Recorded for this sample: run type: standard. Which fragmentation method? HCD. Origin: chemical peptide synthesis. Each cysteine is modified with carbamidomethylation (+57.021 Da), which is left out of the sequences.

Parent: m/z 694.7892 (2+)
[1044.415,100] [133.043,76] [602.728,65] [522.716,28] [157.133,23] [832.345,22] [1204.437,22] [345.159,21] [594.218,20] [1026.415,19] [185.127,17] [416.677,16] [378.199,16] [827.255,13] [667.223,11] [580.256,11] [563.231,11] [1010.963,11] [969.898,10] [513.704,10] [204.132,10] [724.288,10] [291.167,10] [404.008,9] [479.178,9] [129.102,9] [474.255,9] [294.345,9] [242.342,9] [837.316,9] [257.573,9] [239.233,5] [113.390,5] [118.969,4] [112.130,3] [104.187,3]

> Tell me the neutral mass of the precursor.
In daltons, 1387.564, from (m/z − 1.00728) × 2.

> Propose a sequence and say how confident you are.
ALCPDHDSDSSGK
ID confidence: 0.99
Runners-up: none in contention

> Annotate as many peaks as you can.
129.102 (y1-H2O) | 133.043 (C(cam) immonium) | 157.133 (a2) | 185.127 (b2) | 204.132 (y2) | 291.167 (y3) | 345.159 (b3) | 378.199 (y4) | 416.677 (y8^2+) | 513.704 (y10-H2O^2+) | 522.716 (y10^2+) | 563.231 (y6-NH3) | 580.256 (y6) | 594.218 (y11-NH3^2+) | 602.728 (y11^2+) | 832.345 (y8) | 1026.415 (y10-H2O) | 1044.415 (y10) | 1204.437 (y11)

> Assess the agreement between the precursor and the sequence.
Calculated m/z 694.7910 implies an error of -2.6 ppm.

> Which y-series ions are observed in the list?
y2, y3, y4, y6, y8, y10 and y11.

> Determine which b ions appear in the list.
b2 and b3.